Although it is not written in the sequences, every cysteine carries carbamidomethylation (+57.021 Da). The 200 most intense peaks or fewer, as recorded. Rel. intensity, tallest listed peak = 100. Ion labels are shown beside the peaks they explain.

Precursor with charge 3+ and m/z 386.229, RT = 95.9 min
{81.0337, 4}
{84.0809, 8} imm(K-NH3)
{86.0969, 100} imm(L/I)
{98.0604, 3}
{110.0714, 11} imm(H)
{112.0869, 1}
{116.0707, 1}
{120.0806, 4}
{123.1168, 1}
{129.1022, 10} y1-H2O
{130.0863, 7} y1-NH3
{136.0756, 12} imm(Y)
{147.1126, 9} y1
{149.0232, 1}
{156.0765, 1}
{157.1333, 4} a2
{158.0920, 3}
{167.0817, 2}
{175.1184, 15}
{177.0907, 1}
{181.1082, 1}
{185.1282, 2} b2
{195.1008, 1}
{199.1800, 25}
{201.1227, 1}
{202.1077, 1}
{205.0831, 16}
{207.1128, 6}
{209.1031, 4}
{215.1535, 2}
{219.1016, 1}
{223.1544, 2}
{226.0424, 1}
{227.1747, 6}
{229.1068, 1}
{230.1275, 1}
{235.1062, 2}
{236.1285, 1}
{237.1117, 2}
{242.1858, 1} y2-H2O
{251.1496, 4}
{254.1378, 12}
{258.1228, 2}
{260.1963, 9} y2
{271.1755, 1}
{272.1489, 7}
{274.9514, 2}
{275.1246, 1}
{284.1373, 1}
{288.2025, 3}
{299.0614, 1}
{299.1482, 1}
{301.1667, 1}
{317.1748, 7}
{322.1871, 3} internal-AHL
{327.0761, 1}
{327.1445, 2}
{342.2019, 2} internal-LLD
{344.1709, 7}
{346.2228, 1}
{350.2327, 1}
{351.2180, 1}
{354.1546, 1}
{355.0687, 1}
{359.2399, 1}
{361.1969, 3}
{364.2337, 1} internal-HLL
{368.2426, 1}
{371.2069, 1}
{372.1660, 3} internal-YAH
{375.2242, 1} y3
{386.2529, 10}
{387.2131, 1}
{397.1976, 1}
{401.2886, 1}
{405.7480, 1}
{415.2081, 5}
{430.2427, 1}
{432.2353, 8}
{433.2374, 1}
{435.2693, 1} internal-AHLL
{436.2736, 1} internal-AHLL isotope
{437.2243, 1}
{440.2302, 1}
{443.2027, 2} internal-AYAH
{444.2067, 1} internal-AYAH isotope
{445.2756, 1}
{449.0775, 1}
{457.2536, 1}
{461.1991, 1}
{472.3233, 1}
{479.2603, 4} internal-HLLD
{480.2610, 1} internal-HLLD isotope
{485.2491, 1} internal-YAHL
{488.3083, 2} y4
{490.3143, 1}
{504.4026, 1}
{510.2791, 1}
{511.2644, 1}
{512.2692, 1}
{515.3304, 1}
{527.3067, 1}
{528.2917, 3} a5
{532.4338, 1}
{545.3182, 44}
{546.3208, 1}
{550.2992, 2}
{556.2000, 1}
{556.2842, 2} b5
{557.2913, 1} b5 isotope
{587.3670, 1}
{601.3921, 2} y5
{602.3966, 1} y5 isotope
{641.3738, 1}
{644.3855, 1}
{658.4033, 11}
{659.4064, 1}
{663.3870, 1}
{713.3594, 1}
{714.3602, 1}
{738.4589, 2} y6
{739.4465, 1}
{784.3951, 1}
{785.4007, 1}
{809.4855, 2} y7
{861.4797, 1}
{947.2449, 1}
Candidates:
1. IAYAHLLDLK (99%)
PTMs: none
Elemental formula: C55H89N13O14
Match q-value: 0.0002
Source protein: COP9 signalosome complex subunit 4 (G4LX41)
Residues: 188-197
Taxon: Schistosoma mansoni
Measured neutral mass: 1155.665 Da
Order not shown by the fragments: I1-A2

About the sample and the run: Sample: Schistosoma mansoni. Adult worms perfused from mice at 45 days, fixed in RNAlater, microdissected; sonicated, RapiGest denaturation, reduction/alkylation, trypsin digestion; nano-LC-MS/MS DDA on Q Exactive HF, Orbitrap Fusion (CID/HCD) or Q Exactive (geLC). Experimental condition: material: male posterior third (back end); time: adult, 45 days after mouse infection; sex: male. Proteolysis was carried out with trypsin.